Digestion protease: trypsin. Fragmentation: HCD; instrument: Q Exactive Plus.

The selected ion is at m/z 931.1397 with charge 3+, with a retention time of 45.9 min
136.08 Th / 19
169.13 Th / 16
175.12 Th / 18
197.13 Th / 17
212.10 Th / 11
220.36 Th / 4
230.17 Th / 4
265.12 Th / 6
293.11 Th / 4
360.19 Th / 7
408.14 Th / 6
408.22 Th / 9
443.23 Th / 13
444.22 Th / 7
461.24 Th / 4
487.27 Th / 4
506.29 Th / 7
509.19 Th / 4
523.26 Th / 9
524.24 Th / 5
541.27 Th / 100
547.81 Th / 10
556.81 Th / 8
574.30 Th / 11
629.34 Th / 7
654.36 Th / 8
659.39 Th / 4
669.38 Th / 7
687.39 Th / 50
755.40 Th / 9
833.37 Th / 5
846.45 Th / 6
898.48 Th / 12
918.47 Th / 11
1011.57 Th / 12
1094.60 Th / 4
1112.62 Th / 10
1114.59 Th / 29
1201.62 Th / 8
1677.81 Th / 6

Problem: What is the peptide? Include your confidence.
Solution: (tmt)-EGASLPNLTYEDASPVYTLPPGDR
Chance of being right: 99%

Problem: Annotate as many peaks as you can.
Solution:
y1: 175.12
y4: 444.22
y5: 541.27
y6: 654.36
y7: 755.40
y8: 918.47
y10: 1114.59
y11: 1201.62
b3: 487.27
b4: 574.30
b5: 687.39
b7: 898.48
b8: 1011.57
b9: 1112.62
b14: 1677.81
y5-H2O: 523.26
y5-NH3: 524.24
b5-H2O: 669.38
b9-H2O: 1094.60
a5: 659.39
int(PV-CO): 169.13
int(PV): 197.13
int(PN): 212.10
int(TY): 265.12
int(YE): 293.11
int(PVY): 360.19
int(YED): 408.14
int(PVYT): 461.24
int(TYED): 509.19
imm(Y): 136.08
intact tag: 230.17